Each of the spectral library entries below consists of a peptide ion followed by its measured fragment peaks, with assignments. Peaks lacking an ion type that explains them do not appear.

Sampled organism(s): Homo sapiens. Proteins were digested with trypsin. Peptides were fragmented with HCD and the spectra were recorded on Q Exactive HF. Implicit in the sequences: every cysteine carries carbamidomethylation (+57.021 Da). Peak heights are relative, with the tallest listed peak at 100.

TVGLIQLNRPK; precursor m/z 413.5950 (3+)
86.097=100 "immonium L/I";
101.072=12 "immonium Q";
129.103=18 "y1-H2O";
143.119=19 "int. GL-CO";
147.114=6 "y1";
171.114=9 "int. GL";
173.130=61 "a2";
183.114=5 "b2-H2O";
201.125=10 "b2";
242.150=6 "int. IQ";
369.723=5 "y6-NH3²⁺";
434.778=7 "y7²⁺";
514.312=9 "y4";
519.831=10 "y9²⁺";
627.396=19 "y5";
738.432=8 "y6-NH3";
755.458=21 "y6";
868.540=5 "y7"
Conf.: 0.99